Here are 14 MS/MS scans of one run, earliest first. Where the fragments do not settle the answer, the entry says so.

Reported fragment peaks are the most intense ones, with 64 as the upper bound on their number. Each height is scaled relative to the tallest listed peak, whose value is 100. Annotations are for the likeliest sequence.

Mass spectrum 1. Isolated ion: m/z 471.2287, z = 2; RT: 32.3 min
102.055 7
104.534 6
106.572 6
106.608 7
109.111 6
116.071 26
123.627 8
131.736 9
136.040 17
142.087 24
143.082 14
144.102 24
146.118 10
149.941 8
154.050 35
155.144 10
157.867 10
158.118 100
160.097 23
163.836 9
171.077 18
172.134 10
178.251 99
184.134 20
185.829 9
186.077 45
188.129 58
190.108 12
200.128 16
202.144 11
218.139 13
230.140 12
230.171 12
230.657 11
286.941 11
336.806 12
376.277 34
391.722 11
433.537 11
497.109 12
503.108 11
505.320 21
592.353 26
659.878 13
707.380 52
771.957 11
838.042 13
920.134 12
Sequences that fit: no confident match

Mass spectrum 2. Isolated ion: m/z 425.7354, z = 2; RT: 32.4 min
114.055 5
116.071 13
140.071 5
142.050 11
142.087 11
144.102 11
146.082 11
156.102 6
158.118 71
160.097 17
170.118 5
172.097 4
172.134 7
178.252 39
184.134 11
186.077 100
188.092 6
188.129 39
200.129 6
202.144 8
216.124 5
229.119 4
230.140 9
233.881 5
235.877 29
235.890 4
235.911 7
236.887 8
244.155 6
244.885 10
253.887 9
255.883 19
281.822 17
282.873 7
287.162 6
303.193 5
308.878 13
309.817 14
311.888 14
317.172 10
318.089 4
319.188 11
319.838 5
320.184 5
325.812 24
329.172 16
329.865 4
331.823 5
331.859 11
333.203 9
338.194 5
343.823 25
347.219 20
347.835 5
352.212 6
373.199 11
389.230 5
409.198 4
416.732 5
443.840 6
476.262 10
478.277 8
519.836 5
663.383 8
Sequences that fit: no confident match

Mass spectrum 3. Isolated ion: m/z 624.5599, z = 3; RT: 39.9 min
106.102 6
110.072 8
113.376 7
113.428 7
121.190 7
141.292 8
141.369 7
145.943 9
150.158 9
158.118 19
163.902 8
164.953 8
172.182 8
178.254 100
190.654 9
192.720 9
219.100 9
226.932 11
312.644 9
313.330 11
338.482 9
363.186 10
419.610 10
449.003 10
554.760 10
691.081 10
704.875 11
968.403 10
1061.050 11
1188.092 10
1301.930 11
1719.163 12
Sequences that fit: unknown

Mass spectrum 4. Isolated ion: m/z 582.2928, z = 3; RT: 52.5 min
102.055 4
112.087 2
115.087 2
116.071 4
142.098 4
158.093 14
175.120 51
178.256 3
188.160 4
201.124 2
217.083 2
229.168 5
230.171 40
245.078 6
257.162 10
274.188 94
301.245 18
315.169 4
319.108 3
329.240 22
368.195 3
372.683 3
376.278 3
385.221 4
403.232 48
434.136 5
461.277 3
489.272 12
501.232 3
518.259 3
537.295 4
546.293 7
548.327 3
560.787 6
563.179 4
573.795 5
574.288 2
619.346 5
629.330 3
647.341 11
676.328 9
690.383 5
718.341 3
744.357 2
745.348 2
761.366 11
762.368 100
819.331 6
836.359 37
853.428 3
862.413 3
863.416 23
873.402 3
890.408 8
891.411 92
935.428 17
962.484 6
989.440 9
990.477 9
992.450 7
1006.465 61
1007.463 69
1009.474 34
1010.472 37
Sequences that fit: no reliable match
Several fragments fit a peptide of similar m/z: [TMT6plex]-VC[Carbamidomethyl]GTDEVR, 2+, precursor 582.80. Ions: y1 (175.12), y2 (274.19), y3 (403.23), b2 (489.27), y4 (518.26), b3 (546.29), b4 (647.34), y6 (676.33), b5 (762.37), y7 (836.36), b6 (891.41), b7 (990.48)

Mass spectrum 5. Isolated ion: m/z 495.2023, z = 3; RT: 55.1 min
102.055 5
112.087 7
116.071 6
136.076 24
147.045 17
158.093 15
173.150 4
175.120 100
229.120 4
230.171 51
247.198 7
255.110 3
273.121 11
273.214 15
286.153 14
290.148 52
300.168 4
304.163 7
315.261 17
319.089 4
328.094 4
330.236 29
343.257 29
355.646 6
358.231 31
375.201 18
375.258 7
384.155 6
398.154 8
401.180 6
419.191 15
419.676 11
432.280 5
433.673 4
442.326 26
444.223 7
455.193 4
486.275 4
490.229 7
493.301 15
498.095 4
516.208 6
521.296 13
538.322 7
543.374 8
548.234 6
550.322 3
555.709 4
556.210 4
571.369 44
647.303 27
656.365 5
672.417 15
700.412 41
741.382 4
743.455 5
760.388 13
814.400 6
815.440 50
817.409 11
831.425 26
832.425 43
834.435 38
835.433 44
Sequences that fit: no confident match

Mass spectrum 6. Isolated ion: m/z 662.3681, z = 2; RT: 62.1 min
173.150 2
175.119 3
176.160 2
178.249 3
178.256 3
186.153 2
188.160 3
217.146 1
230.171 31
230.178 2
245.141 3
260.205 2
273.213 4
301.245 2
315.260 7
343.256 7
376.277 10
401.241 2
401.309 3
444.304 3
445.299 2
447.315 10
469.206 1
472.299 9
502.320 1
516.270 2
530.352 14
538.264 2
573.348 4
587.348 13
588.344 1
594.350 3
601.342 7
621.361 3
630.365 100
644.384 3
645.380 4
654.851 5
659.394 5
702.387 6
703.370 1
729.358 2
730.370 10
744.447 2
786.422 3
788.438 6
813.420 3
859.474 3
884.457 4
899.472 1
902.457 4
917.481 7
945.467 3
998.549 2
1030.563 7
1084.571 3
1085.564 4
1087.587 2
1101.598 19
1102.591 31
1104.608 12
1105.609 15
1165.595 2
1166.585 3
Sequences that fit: no confident match

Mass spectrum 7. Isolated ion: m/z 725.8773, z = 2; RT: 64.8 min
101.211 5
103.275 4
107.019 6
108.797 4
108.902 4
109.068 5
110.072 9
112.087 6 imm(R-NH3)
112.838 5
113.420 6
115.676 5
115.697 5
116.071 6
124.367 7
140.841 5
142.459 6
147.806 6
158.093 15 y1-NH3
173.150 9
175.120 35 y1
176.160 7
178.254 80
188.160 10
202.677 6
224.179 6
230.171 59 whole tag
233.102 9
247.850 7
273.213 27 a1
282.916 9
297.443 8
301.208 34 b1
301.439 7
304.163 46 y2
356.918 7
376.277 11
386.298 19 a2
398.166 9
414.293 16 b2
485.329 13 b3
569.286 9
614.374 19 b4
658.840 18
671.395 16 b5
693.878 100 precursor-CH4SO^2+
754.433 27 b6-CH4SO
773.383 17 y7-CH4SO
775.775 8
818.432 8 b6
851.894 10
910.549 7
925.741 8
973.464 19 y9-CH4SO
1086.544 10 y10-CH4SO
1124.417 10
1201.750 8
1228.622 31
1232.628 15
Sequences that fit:
  [TMT6plex]-AIAEGM[Oxidation]LSEER (high)
Elemental formula: C57[13C]4H104N15[15N]O22S; Theoretical neutral mass: 1449.7336 Da; Explained intensity: 55%; Backbone bonds with an ion: 8 of 10; Source protein: Small ribosomal subunit biogenesis GTPase RsgA (rsgA, B8FYJ7); Order not shown by the fragments: L7-E9

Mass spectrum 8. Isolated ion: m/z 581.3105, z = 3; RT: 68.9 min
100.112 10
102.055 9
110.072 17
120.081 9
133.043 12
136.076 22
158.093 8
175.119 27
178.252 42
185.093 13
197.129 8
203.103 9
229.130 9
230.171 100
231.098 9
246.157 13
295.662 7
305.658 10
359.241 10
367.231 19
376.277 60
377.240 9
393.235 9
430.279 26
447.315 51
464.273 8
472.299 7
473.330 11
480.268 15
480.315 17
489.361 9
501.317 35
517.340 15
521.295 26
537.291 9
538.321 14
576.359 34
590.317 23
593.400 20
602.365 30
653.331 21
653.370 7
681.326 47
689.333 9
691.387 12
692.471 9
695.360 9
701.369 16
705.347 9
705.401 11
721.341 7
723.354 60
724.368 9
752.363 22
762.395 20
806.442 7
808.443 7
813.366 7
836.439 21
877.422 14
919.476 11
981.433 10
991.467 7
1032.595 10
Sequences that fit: no peptide assigned

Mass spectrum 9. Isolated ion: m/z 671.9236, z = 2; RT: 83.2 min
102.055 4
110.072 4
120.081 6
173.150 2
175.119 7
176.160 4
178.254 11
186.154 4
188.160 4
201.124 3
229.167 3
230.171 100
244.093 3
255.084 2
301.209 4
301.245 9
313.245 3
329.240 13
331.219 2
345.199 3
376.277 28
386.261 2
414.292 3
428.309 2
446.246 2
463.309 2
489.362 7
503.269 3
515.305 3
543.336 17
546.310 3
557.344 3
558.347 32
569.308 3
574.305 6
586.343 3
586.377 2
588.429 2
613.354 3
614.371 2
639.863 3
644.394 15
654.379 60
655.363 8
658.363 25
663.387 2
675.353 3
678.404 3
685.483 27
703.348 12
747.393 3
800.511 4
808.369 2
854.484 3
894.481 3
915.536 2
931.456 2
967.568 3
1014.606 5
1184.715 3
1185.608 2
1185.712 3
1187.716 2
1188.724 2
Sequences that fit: none found

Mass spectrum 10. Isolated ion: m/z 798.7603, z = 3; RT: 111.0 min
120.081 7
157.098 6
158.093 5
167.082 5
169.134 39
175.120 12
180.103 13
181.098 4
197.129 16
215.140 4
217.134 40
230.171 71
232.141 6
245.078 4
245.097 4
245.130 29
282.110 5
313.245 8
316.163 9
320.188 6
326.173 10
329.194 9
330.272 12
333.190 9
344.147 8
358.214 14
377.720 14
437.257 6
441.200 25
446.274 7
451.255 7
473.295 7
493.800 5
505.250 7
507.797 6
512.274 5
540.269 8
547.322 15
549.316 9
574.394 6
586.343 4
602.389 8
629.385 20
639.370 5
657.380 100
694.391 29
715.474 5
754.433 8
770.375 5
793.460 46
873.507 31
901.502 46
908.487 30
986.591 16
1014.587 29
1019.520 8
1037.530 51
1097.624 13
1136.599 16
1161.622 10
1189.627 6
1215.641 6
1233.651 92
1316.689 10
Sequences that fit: no reliable match

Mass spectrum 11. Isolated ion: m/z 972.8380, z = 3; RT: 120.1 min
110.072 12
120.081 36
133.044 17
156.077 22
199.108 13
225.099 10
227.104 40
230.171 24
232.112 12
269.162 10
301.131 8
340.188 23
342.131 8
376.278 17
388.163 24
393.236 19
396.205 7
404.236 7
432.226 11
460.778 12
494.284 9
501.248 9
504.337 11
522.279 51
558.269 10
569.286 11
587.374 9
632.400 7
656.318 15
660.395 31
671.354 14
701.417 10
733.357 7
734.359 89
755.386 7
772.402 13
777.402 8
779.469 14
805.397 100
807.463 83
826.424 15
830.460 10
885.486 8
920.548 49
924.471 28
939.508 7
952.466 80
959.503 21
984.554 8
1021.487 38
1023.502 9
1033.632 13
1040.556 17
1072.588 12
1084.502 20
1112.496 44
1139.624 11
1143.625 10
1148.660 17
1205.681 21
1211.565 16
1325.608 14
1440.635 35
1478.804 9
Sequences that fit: no reliable match

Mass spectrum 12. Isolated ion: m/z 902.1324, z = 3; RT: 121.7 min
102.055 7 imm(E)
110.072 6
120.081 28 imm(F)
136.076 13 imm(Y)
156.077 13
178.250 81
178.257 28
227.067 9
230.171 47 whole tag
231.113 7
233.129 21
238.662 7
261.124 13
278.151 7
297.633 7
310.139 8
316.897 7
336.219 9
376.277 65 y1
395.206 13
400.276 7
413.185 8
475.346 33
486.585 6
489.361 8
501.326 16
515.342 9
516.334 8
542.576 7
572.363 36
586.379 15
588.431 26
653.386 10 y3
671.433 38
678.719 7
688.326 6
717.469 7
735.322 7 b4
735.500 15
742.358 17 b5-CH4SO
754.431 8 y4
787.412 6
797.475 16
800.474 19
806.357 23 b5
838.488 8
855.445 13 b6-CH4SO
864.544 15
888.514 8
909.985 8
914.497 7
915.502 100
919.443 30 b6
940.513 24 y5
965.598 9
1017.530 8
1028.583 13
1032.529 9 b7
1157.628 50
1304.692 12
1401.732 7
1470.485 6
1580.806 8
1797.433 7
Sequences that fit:
  [TMT6plex]-NEM[Oxidation]DALITQFNEIWTNYK[TMT6plex] (fairly high)
Elemental formula: C116[13C]8H188N26[15N]2O37S; Theoretical neutral mass: 2703.3620 Da; Explained intensity: 28%; Backbone bonds with an ion: 8 of 17; Source protein: Methyl-accepting chemotaxis sensory transducer (Dhaf_1610, B8FPD3); Order not shown by the fragments: N1-D4, T8-I13, N16-Y17

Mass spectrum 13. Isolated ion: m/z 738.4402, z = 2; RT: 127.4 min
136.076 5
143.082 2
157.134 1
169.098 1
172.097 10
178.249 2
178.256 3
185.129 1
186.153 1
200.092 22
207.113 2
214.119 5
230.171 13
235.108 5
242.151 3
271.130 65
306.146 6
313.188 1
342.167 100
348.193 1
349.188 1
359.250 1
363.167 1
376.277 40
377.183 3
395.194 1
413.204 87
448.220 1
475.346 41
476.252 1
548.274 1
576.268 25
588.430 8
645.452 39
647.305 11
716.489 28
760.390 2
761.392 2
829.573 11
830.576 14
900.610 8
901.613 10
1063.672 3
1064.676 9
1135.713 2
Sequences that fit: no peptide assigned

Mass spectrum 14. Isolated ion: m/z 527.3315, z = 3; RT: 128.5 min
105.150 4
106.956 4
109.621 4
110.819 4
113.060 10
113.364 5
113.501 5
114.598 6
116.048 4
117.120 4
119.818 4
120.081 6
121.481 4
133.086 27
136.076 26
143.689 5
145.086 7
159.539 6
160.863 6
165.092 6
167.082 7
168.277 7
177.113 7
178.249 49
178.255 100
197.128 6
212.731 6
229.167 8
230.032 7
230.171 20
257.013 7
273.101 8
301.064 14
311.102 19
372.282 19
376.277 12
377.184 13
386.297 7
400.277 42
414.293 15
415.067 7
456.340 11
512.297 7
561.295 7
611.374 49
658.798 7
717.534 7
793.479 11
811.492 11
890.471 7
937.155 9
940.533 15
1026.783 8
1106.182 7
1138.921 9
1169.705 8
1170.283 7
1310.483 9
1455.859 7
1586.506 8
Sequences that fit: no reliable match

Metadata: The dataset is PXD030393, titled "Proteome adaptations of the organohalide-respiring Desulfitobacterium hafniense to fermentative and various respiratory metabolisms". The sample was obtained from Desulfitobacterium hafniense DCB-2. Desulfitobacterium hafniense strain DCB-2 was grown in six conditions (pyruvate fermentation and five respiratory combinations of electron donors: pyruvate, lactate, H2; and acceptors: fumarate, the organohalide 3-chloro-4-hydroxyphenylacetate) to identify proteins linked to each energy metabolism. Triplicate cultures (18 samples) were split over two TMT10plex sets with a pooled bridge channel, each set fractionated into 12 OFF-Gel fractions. Digestion: trypsin. The spectra come from Orbitrap Fusion Lumos, and fragmentation was by HCD.